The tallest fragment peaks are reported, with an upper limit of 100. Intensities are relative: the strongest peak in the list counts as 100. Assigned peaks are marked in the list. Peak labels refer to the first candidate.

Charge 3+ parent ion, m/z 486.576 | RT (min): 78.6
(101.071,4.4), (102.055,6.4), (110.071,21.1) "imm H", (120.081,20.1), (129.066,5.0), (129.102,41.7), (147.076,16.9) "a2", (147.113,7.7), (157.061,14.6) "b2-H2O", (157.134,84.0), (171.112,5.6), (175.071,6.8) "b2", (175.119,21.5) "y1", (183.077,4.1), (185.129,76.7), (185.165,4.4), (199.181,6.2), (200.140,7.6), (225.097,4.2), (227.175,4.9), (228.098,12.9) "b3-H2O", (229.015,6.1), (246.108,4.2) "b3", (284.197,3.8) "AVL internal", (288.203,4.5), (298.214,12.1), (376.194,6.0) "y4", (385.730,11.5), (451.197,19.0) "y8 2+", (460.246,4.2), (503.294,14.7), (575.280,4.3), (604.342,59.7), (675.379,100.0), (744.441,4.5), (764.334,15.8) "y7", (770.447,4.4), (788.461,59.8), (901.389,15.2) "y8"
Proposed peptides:
1) SSAVLVHSWDGSGR | 0.90
Explained intensity: 22%
Backbone bonds with an ion: 6 of 13
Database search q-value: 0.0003
From protein: Receptor-type tyrosine-protein phosphatase-like ida-1 (ida-1, G5EGJ5)
Measured neutral mass: 1456.706 Da
Residues the ladder does not order: V4-V6, S8-D10, G11-G13
Looks chimeric with: ALIATSQLR, 2+, precursor 486.79. Ions: b2 185.129, y2 288.203, b3 298.214, y4 503.294, y5 604.342, y6 675.379, y7 788.461

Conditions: Sample: Caenorhabditis elegans. Sample conditions: material: whole animals, neuronal proteins labelled by TurboID; genotype: pan-neuronal pkc-1(A160E) gain of function; pan-neuronal TurboID; time: young adult; extract: streptavidin-enriched proteins, total peptides. Digested with trypsin. Measured on Q Exactive HF (HCD).